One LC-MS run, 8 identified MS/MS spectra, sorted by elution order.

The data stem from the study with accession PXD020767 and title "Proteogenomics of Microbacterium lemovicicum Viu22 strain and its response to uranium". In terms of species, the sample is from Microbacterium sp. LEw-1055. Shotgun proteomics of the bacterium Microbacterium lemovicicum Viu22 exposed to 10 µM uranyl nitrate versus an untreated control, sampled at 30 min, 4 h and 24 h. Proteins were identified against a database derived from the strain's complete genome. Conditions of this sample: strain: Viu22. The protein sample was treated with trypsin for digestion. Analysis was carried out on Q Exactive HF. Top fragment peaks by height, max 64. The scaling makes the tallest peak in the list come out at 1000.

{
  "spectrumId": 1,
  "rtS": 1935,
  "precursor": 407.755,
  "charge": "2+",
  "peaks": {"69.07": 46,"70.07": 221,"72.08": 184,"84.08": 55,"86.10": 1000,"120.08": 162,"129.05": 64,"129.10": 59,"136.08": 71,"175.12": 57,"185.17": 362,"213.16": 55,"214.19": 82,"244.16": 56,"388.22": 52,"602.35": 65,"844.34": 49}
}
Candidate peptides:
- IVITSGPK - highly likely
Molecular formula: C37H67N9O11 | Matched intensity: 80% | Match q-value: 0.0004 | Precursor neutral mass: 813.495 Da
Identified fragments: 244.16 y2 | 388.22 y4 | 602.35 y6 | 213.16 b2 | 129.10 y1-H2O | 185.17 a2 | 70.07 immonium P | 72.08 immonium V | 84.08 immonium K-NH3 | 86.10 immonium L/I

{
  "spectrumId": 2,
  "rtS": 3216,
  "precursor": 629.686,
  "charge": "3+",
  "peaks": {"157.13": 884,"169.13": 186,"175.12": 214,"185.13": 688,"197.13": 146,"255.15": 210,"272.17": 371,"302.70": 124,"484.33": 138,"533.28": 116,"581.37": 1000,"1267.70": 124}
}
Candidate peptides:
- ALVAQHPVSASSSAPVLPR - highly likely
Molecular formula: C83H139N25O25 | Matched intensity: 94% | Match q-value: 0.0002 | Precursor neutral mass: 1886.036 Da
Identified fragments: 175.12 y1 | 272.17 y2 | 484.33 y4 | 581.37 y5 | 1267.70 y13 | 185.13 b2 | 255.15 y2-NH3 | 157.13 a2 | 169.13 int PV-CO | 197.13 int PV

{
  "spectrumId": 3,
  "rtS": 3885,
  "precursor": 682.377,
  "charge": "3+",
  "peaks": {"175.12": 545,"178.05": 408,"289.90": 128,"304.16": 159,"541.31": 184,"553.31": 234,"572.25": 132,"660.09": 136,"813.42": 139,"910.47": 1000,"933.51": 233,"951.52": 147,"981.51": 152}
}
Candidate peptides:
- RPDALPVTTLAPGTNPTAPR - highly likely
Molecular formula: C89H149N27O28 | Matched intensity: 73% | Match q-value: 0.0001 | Precursor neutral mass: 2044.109 Da
Identified fragments: 175.12 y1 | 541.31 y5 | 813.42 y8 | 910.47 y9 | 981.51 y10 | 553.31 b5 | 951.52 b9 | 933.51 b9-H2O

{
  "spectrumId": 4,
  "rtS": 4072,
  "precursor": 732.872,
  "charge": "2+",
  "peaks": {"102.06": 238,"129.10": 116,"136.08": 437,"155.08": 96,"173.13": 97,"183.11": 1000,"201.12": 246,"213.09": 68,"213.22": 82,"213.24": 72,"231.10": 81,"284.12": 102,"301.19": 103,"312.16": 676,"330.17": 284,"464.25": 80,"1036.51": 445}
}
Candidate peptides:
- VTEVPGEAAFYGPK - highly likely
Molecular formula: C68H101N15O21 | Matched intensity: 96% | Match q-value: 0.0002 | Precursor neutral mass: 1463.729 Da
Identified fragments: 301.19 y3 | 464.25 y4 | 1036.51 y10 | 201.12 b2 | 330.17 b3 | 129.10 y1-H2O | 183.11 b2-H2O | 312.16 b3-H2O | 173.13 a2 | 155.08 int PG | 213.09 int TE-H2O | 231.10 int TE | 284.12 int PGE | 102.06 immonium E | 136.08 immonium Y

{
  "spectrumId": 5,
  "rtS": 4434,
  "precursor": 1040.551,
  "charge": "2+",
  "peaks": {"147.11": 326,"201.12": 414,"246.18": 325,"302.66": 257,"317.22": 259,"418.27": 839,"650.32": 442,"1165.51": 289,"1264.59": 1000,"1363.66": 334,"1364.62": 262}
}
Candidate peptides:
- LVGGDHAGEEAEVVVTVTAVK - highly likely
Molecular formula: C90H150N24O32 | Matched intensity: 89% | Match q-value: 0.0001 | Precursor neutral mass: 2079.087 Da
Identified fragments: 147.11 y1 | 246.18 y2 | 317.22 y3 | 418.27 y4 | 650.32 b7 | 1165.51 b12 | 1264.59 b13 | 1363.66 b14 | 201.12 int VT

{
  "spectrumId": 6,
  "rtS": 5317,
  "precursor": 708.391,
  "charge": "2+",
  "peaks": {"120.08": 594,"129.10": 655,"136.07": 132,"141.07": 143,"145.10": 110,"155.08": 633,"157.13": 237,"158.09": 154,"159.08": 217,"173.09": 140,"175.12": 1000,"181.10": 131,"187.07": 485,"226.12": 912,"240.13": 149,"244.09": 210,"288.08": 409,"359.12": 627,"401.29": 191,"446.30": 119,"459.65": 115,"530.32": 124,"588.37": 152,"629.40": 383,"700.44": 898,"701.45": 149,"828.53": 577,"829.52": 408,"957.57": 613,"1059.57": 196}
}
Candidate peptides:
- ATALDDAGIAASVLK - highly likely
Molecular formula: C61H106N16O22 | Matched intensity: 40% | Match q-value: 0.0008 | Precursor neutral mass: 1414.767 Da
Identified fragments: 446.30 y4 | 588.37 y6 | 701.45 y7 | 829.52 y9 | 1059.57 y11 | 173.09 b2 | 129.10 y1-H2O | 155.08 b2-H2O | 226.12 b3-H2O | 145.10 a2 | 244.09 int DAG | 359.12 int DDAG

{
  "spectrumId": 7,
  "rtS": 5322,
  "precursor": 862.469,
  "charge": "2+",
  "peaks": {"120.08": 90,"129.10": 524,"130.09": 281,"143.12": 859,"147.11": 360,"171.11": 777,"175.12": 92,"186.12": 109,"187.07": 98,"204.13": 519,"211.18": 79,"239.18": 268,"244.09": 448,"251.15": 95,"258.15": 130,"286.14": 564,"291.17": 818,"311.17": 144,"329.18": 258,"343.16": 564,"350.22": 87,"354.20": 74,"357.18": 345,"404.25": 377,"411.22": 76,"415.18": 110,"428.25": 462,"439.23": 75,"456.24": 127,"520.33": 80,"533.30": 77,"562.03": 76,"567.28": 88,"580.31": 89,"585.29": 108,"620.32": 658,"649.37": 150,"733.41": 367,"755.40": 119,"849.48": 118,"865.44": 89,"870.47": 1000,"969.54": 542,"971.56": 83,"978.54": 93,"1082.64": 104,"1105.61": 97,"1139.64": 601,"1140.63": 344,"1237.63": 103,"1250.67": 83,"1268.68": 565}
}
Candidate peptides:
- VADGIEGLVHISELSGK - almost certain
Molecular formula: C75H126N20O26 | Matched intensity: 81% | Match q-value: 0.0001 | Precursor neutral mass: 1722.923 Da
Identified fragments: 147.11 y1 | 204.13 y2 | 291.17 y3 | 404.25 y4 | 533.30 y5 | 620.32 y6 | 733.41 y7 | 870.47 y8 | 969.54 y9 | 1139.64 y11 | 1268.68 y12 | 171.11 b2 | 286.14 b3 | 343.16 b4 | 456.24 b5 | 585.29 b6 | 129.10 y1-H2O | 130.09 y1-NH3 | 186.12 y2-H2O | 1250.67 y12-H2O | 567.28 b6-H2O | 143.12 a2 | 258.15 a3 | 428.25 a5 | 187.07 int AD | 244.09 int ADG | 251.15 int HI | 350.22 int LVH | 357.18 int ADGI | 415.18 int DGIE

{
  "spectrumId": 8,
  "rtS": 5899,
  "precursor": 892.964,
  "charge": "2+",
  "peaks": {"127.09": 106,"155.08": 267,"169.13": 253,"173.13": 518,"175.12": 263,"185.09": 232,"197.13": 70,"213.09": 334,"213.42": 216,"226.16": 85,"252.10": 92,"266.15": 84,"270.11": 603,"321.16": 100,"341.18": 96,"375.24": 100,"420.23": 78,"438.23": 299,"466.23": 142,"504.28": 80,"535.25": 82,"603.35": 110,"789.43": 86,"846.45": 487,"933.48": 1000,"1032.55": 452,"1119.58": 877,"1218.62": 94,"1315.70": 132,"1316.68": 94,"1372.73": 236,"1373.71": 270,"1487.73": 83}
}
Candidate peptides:
- SLPDGPVSVSGWVETVR - almost certain
Molecular formula: C79H125N21O26 | Matched intensity: 80% | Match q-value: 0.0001 | Precursor neutral mass: 1783.913 Da
Identified fragments: 175.12 y1 | 375.24 y3 | 504.28 y4 | 603.35 y5 | 789.43 y6 | 846.45 y7 | 933.48 y8 | 1032.55 y9 | 1119.58 y10 | 1315.70 y12 | 1372.73 y13 | 1487.73 y14 | 173.13 a2 | 127.09 int GP-CO | 155.08 int GP | 169.13 int PV-CO | 185.09 int PD-CO | 197.13 int PV | 213.09 int PD | 270.11 int PDG | 341.18 int GPVS